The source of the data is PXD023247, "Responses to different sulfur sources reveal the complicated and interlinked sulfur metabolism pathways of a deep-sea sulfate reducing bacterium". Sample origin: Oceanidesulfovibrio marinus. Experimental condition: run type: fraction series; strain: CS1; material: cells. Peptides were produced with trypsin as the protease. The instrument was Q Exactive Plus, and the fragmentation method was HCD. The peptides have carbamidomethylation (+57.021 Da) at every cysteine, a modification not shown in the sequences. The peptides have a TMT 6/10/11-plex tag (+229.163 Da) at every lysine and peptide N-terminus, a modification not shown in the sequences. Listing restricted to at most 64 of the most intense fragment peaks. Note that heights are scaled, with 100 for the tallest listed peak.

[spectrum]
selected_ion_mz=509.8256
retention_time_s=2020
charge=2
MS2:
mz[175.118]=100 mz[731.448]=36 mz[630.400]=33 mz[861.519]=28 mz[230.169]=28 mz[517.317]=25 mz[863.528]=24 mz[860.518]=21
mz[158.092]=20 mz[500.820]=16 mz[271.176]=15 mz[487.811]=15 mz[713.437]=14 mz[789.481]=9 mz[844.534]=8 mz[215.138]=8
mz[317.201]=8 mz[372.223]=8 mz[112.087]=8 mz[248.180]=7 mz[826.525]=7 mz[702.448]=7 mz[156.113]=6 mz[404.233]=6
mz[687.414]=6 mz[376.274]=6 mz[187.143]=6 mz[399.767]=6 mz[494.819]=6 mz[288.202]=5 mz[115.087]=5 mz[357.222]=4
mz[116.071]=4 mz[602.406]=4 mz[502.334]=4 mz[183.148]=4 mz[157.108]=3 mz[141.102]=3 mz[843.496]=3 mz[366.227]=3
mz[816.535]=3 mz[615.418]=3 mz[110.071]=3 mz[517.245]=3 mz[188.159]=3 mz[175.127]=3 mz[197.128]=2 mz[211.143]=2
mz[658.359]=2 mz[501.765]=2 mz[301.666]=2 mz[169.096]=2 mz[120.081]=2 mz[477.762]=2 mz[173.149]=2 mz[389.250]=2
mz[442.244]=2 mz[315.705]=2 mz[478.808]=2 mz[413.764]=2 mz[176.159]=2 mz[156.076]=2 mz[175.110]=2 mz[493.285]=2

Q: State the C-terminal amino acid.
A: That is arginine (R).

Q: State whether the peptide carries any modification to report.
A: No.

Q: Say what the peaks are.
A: 175.118 y1 +R | 288.202 y2 +L | 389.250 y3 +T | 502.334 y4 +L | 615.418 y5 +L | 702.448 y6 +S | 317.201 b1 +S | 404.233 b2 +S | 517.317 b3 +L | 630.400 b4 +L | 731.448 b5 +T | 844.534 b6 +L | 157.108 y1-H2O | 158.092 y1-NH3 | 271.176 y2-NH3 | 372.223 y3-NH3 | 713.437 b5-H2O | 826.525 b6-H2O | 602.406 a4 | 816.535 a6 | 500.820 precursor-H2O++ | 187.143 internal LT-CO | 197.128 internal LT-H2O | 215.138 internal LT | 112.087 Imm-R-NH3 | 230.169 whole tag

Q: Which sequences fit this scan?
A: SSLLTLR, 99%

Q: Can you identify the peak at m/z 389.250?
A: Ion: y3. m/z: 389.250. Corresponds to the last 3 residues (TLR), charge 1+.